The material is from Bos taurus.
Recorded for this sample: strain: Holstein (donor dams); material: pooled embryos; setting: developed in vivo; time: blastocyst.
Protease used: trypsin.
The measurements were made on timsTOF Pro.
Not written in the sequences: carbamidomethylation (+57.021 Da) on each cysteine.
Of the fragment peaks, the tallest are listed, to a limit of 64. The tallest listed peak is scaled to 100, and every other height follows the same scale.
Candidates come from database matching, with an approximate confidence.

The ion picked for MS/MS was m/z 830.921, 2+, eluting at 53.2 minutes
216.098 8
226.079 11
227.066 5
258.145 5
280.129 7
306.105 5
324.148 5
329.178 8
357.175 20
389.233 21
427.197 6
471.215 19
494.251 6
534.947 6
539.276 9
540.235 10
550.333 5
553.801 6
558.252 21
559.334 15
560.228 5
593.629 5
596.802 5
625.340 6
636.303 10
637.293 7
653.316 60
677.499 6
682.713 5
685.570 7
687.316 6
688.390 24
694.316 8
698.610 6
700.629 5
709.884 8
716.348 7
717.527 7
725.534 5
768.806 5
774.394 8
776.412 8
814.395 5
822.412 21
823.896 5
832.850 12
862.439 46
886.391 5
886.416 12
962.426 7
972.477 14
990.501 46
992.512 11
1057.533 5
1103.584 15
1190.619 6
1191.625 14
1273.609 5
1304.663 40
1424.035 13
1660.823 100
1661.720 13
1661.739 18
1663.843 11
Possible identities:
- NEINSIQSSEGLLEK	99%
Chemical formula: C69H117N19O28
Explained intensity: 63%
Cleavages seen: 9 of 14
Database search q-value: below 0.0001
Precursor neutral mass: 1659.827 Da
Order not fixed by the main ion series: N1-I3, G11-L12, L13-K15
Peak assignments: {"a2": 216.098, "b2-18": 226.079, "b2-17": 227.066, "y2-18": 258.145, "a3": 329.178, "b3": 357.175, "y3": 389.233, "b4": 471.215, "b5-18": 540.235, "b5": 558.252, "y5": 559.334, "b6-18": 653.316, "y6": 688.390, "precursor-17^2": 822.412, "y8": 862.439, "b8": 886.416, "y9-18": 972.477, "y9": 990.501, "y10": 1103.584, "y11": 1190.619, "y12": 1304.663, "precursor": 1660.823}